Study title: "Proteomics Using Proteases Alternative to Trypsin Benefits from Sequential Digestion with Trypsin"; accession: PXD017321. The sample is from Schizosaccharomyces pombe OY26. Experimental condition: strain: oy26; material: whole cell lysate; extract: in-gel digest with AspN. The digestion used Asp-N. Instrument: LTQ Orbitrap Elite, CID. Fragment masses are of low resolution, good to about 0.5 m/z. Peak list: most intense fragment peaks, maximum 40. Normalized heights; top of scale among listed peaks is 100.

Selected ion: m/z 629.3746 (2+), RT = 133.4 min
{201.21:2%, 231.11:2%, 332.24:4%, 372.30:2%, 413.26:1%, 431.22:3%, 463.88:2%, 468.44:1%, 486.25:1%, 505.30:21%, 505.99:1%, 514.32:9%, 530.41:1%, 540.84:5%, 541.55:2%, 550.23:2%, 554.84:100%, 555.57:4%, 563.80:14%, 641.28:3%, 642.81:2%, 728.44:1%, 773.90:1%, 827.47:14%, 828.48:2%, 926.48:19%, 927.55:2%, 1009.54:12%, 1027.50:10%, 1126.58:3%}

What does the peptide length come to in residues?
The peptide is 11 residues long.

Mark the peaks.
332.24 -> y3 +TVI; 431.22 -> y4 +V; 641.28 -> b5; 728.44 -> b6 +S; 827.47 -> b7 +V; 926.48 -> b8 +V; 1027.50 -> b9 +T; 514.32 -> b9^2+; 1126.58 -> b10 +V; 563.80 -> b10^2+; 1009.54 -> b9-H2O; 505.30 -> b9-H2O^2+; 554.84 -> b10-H2O^2+; 828.48 -> b7 M+1; 927.55 -> b8 M+1

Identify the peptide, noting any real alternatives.
- [+42.0106]-TDLLRSVVTVI	very high